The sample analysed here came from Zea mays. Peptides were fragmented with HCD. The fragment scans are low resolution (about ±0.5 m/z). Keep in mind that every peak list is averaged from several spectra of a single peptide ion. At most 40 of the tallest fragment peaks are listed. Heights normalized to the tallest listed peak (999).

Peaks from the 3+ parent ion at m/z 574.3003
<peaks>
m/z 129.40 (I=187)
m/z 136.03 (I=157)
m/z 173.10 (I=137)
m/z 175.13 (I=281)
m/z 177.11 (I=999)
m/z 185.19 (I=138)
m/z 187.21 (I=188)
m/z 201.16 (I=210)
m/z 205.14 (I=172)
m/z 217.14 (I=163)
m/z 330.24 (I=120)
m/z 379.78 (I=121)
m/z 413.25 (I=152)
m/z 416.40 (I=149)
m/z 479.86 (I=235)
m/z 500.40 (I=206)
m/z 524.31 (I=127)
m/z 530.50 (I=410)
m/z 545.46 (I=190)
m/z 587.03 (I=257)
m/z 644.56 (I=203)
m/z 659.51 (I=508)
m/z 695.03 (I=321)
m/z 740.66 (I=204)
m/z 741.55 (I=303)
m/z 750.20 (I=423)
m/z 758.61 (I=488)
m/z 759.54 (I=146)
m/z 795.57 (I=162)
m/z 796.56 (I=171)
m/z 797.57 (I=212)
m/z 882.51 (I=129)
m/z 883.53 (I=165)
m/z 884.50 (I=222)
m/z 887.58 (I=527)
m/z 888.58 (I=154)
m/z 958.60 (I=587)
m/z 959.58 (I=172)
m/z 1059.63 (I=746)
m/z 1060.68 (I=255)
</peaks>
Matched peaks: 175.13 is y1 +R; 416.40 is y3 +IK; 545.46 is y4 +E; 659.51 is y5 +N; 330.24 is y5++; 758.61 is y6 +V; 379.78 is y6++; 887.58 is y7 +E; 958.60 is y8 +A; 479.86 is y8++; 1059.63 is y9 +T; 530.50 is y9++; 587.03 is y10++ +I; 695.03 is y12++ +TD; 205.14 is b2 +GF; 750.20 is y13-H2O++; 187.21 is b2-H2O; 177.11 is a2; 644.56 is y11++ or b12-H2O++; 759.54 is y6 isotope; 888.58 is y7 isotope; 959.58 is y8 isotope; 1060.68 is y9 isotope
Interpretation: GFQTDITAEVNEIKR
Match probability: 99%
Elemental formula: C74H121N21O26 | Intensity explained: 72% | Bonds covered: 11 of 14 | Order not fixed by the main ion series: G1-F2, T4-D5, I13-K14